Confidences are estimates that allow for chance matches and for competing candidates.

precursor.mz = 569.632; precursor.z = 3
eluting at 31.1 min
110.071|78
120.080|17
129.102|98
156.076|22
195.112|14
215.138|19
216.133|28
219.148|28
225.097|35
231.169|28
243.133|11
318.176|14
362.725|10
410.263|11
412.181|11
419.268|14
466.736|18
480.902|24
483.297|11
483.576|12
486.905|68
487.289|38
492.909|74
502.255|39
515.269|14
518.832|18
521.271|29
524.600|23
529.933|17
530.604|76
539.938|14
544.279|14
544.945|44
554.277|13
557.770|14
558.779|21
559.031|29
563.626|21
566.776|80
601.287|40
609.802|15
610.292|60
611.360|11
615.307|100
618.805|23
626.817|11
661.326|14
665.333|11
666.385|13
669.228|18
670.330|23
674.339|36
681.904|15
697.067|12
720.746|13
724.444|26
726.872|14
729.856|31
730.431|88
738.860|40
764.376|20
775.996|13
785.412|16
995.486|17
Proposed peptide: HSAPRSGAPAAESKEIV
Confidence: 0.99
Modified residues: none
Formula: C72H119N23O25
Explained intensity: 31%
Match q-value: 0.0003
Taxon: Homo sapiens
Measured neutral mass: 1705.874 Da
Residues the ladder does not order: A3-A8, P9-A10, I16-V17
Annotated peaks: 110.071 imm(H), 225.097 b2, 231.169 y2, 466.736 b10(2+), 502.255 b11(2+), 557.770 b12-H2O(2+), 563.626 p-H2O(3+), 566.776 b12(2+), 601.287 b13-H2O(2+), 610.292 b13(2+), 665.333 b14-H2O(2+), 674.339 b14(2+), 729.856 b15-H2O(2+), 738.860 b15(2+), 764.376 b8, 785.412 y16(2+)

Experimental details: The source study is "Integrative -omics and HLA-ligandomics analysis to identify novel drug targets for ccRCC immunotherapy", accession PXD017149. organism=Homo sapiens. Experimental condition: material: tumor tissue; clinical group: clear cell renal cell carcinoma; extract: HLA class II peptides (Tü39 and L243 immunoprecipitation). Protease treatment was omitted before the peptides were measured. Fragmentation: HCD; instrument: LTQ Orbitrap.